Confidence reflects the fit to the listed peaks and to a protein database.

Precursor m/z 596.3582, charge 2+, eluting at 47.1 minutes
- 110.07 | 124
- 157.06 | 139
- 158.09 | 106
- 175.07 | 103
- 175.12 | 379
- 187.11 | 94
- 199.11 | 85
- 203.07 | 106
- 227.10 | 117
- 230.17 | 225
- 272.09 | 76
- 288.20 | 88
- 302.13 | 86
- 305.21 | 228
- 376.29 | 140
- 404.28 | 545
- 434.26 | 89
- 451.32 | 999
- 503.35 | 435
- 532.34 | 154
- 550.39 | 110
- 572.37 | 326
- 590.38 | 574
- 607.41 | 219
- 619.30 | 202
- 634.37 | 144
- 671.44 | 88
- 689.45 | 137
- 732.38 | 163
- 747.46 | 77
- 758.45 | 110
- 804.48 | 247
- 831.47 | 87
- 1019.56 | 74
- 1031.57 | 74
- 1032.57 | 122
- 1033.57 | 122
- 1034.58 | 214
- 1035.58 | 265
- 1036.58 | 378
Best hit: (tmtpro)-ESLLQAAR (high, 90%)
Chemical formula: C45[13C]7H91N13[15N]2O16; Bond coverage: 4 of 7; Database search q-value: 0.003; Measured neutral mass: 1190.702 Da
Peak assignments: 175.12: y1 | 758.45: y7 | 434.26: b1 | 634.37: b3 | 747.46: b4 | 158.09: y1-17 | 305.21: tag ion
Probably mixed in: (tmtpro)-VVSVDSSSDGVK(tmtpro), 3+, precursor 596.34. Ions: 451.32: y1 | 503.35: b2 | 550.39: y2 | 590.38: b3 | 607.41: y3 | 689.45: b4 | 804.48: b5

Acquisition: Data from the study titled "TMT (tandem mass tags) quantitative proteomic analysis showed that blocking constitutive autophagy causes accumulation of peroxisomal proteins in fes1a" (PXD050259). Species: Arabidopsis thaliana. Sample details: material: seedlings; medium: MS solid medium. The digest was prepared with trypsin. Recorded with HCD fragmentation (instrument: Q Exactive HF).